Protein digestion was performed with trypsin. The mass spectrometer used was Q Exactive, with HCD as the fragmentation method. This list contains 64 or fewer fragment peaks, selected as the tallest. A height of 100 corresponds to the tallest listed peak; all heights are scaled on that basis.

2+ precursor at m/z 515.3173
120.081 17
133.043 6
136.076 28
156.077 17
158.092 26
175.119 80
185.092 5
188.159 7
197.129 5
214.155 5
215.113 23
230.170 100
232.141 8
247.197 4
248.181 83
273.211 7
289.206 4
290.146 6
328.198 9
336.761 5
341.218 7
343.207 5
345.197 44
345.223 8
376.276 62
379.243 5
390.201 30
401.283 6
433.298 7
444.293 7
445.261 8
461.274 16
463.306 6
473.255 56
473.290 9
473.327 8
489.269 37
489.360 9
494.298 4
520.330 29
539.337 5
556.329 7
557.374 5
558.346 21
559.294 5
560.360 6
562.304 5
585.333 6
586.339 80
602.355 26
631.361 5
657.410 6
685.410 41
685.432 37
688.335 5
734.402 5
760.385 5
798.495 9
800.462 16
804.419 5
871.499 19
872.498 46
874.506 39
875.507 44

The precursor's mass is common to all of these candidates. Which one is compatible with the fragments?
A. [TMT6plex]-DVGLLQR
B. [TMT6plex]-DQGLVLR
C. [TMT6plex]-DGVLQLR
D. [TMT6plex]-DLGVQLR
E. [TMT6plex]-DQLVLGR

E, i.e. [TMT6plex]-DQLVLGR.

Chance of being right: 99%
Fragment annotation: y1-NH3 158.092, y1 175.119, y2-NH3 215.113, tag ion 230.170, y2 232.141, y3-NH3 328.198, internal QLV 341.218, b1 345.197, y3 345.223, y4 444.293, a2 445.261, b2 473.255, y5 557.374, a3 558.346, b3 586.339, a4 657.410, b4 685.410, y6 685.432, b5 798.495